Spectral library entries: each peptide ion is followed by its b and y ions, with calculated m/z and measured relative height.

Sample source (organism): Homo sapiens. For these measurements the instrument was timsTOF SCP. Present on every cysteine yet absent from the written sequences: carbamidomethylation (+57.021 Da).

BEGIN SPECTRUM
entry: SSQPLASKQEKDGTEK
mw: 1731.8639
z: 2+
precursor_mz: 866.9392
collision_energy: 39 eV
# m/z,height,annotation
400.183,966,b4
434.225,358,y4
549.251,717,y5
671.336,956,b7
677.346,999,y6
806.389,380,y7
END SPECTRUM

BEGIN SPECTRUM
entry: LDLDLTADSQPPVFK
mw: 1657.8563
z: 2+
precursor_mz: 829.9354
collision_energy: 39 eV
# m/z,height,annotation
229.118,282,b2
294.181,272,y2
342.202,293,b3
457.229,427,b4
490.302,328,y4
570.313,413,b5
587.355,999,y5
671.361,357,b6
715.414,173,y6
742.398,215,b7
802.446,353,y7
857.425,236,b8
917.473,325,y8
944.457,233,b9
988.510,201,y9
1072.516,32,b10
1089.557,205,y10
1202.642,240,y11
END SPECTRUM

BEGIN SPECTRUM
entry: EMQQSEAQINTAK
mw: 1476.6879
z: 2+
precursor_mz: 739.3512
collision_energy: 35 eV
# m/z,height,annotation
261.090,196,b2
319.198,446,y3
389.149,999,b3
433.241,735,y4
517.208,367,b4
546.325,783,y5
604.240,720,b5
674.383,382,y6
733.282,323,b6
745.420,612,y7
804.319,358,b7
874.463,666,y8
932.378,475,b8
961.495,416,y9
1045.462,661,b9
1089.553,426,y10
1217.612,240,y11
END SPECTRUM

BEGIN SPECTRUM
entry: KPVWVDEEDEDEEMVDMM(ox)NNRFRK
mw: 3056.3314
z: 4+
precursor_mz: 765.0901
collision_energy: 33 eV
# m/z,height,annotation
492.245,403,b8 2+
511.303,322,b4
549.759,485,b9 2+
556.776,428,y8 2+
610.371,523,b5
614.280,288,b10 2+
614.290,298,y9 2+
663.824,999,y10 2+
671.794,619,b11 2+
725.398,346,b6
729.344,624,y11 2+
793.865,447,y12 2+
800.836,648,b13 2+
834.469,447,y6
854.441,355,b7
858.387,471,y13 2+
915.891,437,b15 2+
915.900,125,y14 2+
980.422,485,y15 2+
981.505,495,y7
983.483,639,b8
1037.935,360,y16 2+
1038.924,360,b17 2+
1098.510,279,b9
1102.456,187,y17 2+
1342.580,178,b11
1471.622,298,b12
END SPECTRUM

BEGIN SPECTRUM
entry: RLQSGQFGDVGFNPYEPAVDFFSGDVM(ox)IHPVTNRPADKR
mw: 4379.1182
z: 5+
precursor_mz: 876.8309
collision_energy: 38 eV
# m/z,height,annotation
303.214,787,y2
479.265,818,y8 2+
817.432,767,b7
1028.523,575,y18 2+
1056.591,91,y9
1088.548,999,b10
END SPECTRUM